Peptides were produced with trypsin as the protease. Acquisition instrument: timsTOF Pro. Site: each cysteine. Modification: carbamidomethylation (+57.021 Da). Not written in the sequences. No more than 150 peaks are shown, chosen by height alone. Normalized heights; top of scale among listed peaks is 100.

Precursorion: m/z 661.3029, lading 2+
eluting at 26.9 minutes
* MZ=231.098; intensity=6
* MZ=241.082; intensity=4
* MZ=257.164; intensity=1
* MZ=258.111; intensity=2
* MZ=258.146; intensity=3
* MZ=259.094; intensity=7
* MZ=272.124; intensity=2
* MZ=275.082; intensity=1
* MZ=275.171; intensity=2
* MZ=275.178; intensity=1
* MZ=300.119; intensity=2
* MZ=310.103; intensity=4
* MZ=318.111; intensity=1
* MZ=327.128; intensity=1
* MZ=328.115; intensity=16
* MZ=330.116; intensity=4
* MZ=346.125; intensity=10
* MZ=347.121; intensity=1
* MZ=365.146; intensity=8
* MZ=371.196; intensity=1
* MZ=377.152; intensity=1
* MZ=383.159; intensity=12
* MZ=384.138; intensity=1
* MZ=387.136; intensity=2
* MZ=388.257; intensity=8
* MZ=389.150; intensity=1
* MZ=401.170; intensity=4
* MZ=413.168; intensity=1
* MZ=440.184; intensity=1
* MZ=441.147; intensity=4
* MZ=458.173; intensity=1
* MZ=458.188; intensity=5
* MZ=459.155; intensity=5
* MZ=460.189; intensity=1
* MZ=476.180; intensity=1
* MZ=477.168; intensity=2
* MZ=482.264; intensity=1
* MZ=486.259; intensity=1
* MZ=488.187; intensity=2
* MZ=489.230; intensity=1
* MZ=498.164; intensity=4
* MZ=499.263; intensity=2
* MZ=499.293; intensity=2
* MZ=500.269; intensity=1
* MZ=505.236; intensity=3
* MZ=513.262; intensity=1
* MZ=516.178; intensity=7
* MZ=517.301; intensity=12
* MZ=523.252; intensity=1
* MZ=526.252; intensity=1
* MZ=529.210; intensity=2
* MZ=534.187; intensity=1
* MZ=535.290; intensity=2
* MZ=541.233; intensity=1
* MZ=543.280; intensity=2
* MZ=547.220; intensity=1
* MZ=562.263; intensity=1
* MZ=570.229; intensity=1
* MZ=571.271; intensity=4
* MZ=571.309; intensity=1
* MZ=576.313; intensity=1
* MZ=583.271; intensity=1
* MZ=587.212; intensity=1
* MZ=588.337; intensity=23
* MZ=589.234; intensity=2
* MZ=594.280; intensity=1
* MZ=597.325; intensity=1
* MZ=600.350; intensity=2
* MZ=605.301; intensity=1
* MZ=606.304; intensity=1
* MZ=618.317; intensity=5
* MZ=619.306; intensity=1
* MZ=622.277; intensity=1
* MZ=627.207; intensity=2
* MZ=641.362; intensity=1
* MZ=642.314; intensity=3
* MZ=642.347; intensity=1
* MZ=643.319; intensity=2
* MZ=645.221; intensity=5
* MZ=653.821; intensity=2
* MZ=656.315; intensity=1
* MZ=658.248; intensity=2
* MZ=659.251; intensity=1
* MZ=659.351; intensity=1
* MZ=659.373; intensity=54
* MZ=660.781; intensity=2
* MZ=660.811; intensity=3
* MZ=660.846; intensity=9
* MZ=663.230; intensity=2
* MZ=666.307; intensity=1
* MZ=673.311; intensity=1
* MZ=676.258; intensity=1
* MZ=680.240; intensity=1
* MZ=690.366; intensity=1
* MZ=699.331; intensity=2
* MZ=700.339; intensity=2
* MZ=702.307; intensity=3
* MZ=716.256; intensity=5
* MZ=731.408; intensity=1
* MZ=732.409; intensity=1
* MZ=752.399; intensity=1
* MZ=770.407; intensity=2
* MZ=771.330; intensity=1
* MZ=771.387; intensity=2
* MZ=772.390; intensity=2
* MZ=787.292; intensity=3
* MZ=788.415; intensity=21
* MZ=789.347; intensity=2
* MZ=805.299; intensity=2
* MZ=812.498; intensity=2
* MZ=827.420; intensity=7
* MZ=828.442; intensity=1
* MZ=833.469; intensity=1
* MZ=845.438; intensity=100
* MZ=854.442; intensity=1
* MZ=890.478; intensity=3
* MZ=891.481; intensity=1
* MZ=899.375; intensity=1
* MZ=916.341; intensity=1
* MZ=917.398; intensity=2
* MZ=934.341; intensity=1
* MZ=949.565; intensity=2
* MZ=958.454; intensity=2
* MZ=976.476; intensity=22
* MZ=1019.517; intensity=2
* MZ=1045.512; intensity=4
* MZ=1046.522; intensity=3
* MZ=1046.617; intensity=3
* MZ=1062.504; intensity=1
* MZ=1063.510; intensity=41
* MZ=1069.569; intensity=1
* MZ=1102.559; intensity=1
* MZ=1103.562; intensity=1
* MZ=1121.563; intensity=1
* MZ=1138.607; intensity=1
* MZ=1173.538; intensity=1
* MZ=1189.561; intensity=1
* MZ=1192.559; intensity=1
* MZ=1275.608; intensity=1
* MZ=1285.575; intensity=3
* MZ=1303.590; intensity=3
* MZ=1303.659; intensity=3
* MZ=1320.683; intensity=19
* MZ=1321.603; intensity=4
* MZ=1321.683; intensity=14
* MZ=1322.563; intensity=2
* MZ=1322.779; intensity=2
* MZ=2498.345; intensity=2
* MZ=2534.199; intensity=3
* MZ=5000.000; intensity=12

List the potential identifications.
EESMGEAAELQK (very strong, 99%)

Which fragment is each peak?
231.098 a2, 241.082 b2-H2O, 258.111 internal GEA, 258.146 y2-NH3, 259.094 b2, 272.124 internal EAA, 275.171 y2, 318.111 internal MGE, 328.115 b3-H2O, 346.125 b3, 371.196 internal ELQ, 388.257 y3, 389.150 internal MGEA, 401.170 internal EAAE, 459.155 b4-H2O, 477.168 b4, 499.293 y4-H2O, 516.178 b5-H2O, 517.301 y4, 523.252 y10-H2O++, 534.187 b5, 571.309 y5-NH3, 588.337 y5, 641.362 y6-H2O, 642.347 y6-NH3, 645.221 b6-H2O, 659.373 y6, 663.230 b6, 716.256 b7-H2O, 770.407 y7-H2O, 771.387 y7-NH3, 772.390 y7-NH3 iso1, 787.292 b8-H2O, 788.415 y7, 805.299 b8, 827.420 y8-H2O, 845.438 y8, 916.341 b9-H2O, 934.341 b9, 976.476 y9, 1063.510 y10, 1192.559 y11, 1321.603 precursor